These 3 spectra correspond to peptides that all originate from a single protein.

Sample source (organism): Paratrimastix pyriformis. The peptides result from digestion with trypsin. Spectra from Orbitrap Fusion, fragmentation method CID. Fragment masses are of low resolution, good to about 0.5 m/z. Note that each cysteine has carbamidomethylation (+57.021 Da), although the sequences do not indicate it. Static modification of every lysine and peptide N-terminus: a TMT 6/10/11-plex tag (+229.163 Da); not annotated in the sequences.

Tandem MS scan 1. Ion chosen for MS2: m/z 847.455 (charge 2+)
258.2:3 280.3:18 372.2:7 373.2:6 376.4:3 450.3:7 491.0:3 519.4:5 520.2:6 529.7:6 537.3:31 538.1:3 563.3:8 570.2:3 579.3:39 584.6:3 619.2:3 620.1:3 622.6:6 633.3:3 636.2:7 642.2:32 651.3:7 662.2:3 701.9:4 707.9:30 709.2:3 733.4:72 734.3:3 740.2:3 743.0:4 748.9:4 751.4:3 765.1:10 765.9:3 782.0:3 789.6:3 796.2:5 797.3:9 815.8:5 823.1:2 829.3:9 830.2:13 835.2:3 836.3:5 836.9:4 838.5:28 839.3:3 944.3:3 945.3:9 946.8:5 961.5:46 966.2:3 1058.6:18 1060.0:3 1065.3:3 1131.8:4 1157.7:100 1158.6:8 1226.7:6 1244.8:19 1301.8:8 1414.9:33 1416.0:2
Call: GFEGLPDLVSGLNF
Chance of being right: 99%
Other possibilities: none found
Peaks accounted for: 280.3 (y2+); 376.4 (y3-NH3+); 450.3 (y4+); 519.4 (y5-H2O+); 520.2 (y5-NH3+); 537.3 (y5+); 538.1 (y5+ iso1); 563.3 (b3+); 636.2 (y6+); 733.4 (b5+); 734.3 (b5+ iso1); 830.2 (b6+); 838.5 (parent-H2O++); 945.3 (b7+); 961.5 (y9+); 1058.6 (b8+); 1131.8 (y11+); 1157.7 (b9+); 1158.6 (b9+ iso1); 1226.7 (b10-H2O+); 1244.8 (b10+); 1301.8 (b11+); 1414.9 (b12+); 1416.0 (b12+ iso1)

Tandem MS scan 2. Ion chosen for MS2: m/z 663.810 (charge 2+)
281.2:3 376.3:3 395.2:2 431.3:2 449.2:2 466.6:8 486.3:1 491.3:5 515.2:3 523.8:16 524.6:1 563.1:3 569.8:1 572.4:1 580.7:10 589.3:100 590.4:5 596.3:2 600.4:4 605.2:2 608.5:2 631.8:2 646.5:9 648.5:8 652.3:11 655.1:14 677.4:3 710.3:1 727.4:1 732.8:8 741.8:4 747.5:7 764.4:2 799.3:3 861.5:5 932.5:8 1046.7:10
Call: ANANFNANMM
Chance of being right: 99%
Other possibilities: none found
Peaks accounted for: 281.2 (y2+); 395.2 (y3+); 486.3 (b3+); 563.1 (y5-NH3+); 600.4 (b4+); 655.1 (parent-H2O++); 747.5 (b5+); 861.5 (b6+); 932.5 (b7+); 1046.7 (b8+)

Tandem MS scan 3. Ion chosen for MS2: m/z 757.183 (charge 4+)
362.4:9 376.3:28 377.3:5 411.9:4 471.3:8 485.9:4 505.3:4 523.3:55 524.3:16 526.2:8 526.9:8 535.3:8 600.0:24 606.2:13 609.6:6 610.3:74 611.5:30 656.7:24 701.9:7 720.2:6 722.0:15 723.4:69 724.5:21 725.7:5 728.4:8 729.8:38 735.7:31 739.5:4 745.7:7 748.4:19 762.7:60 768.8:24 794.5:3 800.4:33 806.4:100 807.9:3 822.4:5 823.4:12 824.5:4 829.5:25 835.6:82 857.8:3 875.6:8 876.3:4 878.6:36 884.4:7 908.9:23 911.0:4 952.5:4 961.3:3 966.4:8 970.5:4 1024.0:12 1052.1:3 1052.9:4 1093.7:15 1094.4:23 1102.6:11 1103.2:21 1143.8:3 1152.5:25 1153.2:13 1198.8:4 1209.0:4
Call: QIPSIDSVELFKDDGTVISFK
Chance of being right: 99%
Other possibilities: none found
Peaks accounted for: 362.4 (y4++); 376.3 (y1+); 377.3 (y1+ iso1); 411.9 (y5++); 471.3 (b2+); 505.3 (y2-H2O+); 523.3 (y2+); 524.3 (y2+ iso1); 600.0 (b9++); 610.3 (y3+); 611.5 (y3+ iso1); 656.7 (b10++); 723.4 (y4+); 724.5 (y4+ iso1); 729.8 (b11++); 822.4 (y5+); 908.9 (b12++); 952.5 (b7-H2O+); 966.4 (b13++); 970.5 (b7+); 1024.0 (b14++); 1052.1 (b15++); 1093.7 (b16-H2O++); 1102.6 (b16++); 1152.5 (b17++)

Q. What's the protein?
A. Nascent polypeptide-associated complex subunit beta (PAPYR_10044, A0ABQ8U6W8).

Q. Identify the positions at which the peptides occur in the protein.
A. QIPSIDSVELFKDDGTVISFK (56-76), ANANFNANMM (80-89), GFEGLPDLVSGLNF (116-129).

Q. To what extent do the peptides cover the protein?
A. 27% coverage, from 45 of 164 residues.